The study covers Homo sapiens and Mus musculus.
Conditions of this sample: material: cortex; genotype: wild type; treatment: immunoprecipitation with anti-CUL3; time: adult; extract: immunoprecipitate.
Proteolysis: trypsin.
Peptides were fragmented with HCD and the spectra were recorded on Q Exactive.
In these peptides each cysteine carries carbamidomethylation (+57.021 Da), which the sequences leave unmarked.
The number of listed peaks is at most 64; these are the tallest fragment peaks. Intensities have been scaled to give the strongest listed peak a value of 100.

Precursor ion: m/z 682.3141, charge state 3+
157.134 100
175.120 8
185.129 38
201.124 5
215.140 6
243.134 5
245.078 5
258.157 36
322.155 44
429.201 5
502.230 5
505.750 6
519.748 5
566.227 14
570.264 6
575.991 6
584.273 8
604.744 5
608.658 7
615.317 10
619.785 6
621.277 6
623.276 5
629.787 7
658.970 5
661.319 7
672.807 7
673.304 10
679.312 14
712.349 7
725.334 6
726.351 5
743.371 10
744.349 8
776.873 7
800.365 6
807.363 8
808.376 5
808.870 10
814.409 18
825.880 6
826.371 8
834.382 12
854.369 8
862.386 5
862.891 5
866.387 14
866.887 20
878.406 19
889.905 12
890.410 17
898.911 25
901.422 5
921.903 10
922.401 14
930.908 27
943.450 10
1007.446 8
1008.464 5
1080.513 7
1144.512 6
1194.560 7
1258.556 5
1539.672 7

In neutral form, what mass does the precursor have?
Take the m/z, subtract 1.00728, multiply what remains by 3, and you get 2043.920 Da.

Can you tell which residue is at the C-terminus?
It is arginine (R).

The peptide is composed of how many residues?
17 residues in total.

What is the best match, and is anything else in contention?
ALEDETKNHEAQIQ[Deamidated]DM[Oxidation]R
Est. probability: 95%

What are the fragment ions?
157.134: a2; 175.120: y1; 185.129: b2; 215.140: int. LE-28; 243.134: int. LE; 245.078: int. ED; 258.157: y2-64; 322.155: y2; 429.201: b4; 502.230: y4-64; 519.748: b9^2; 566.227: y4; 584.273: b10^2; 619.785: b11^2; 629.787: y10^2; 679.312: y5; 712.349: y12-64^2; 743.371: y6-64; 744.349: y12^2; 776.873: y13-64^2; 800.365: y13-17^2; 807.363: y6; 808.870: y13^2; 814.409: y7-64; 834.382: y14-64^2; 862.386: b15^2; 862.891: b15^2 13C; 866.387: y14^2; 866.887: y14^2 13C; 878.406: y7; 898.911: y15-64^2; 901.422: b8; 921.903: y15-18^2; 922.401: y15-17^2; 930.908: y15^2; 943.450: y8-64; 1007.446: y8; 1080.513: y9-64; 1144.512: y9; 1194.560: y10-64; 1258.556: y10

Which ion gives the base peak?
That peak, m/z 157.134, is a2: the first 2 residues (AL), charge 1+, minus CO.